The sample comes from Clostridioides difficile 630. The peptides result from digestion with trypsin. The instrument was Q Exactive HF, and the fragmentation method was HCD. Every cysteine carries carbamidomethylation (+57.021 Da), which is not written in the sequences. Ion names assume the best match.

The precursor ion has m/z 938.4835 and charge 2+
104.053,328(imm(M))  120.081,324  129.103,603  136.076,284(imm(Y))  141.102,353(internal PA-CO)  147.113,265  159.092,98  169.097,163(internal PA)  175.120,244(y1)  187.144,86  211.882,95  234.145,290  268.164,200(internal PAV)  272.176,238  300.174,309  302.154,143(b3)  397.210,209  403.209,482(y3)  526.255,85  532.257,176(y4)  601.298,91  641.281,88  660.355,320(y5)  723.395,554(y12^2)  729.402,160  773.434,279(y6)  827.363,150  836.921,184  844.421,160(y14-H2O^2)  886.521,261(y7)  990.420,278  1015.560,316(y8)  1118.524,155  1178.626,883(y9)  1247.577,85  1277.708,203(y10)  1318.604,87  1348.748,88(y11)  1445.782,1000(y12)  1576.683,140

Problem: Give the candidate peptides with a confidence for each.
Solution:
1. LGMEPAVYELLKEPMR, 90%
Probably mixed in: LWEEAEKYWDEYSK (2+), giving 147.11 y1, 234.15 y2, 397.21 y3, 526.26 y4, 641.28 y5, 827.36 y6, 990.42 y7, 1118.52 y8, 1318.60 y10, 1576.68 y12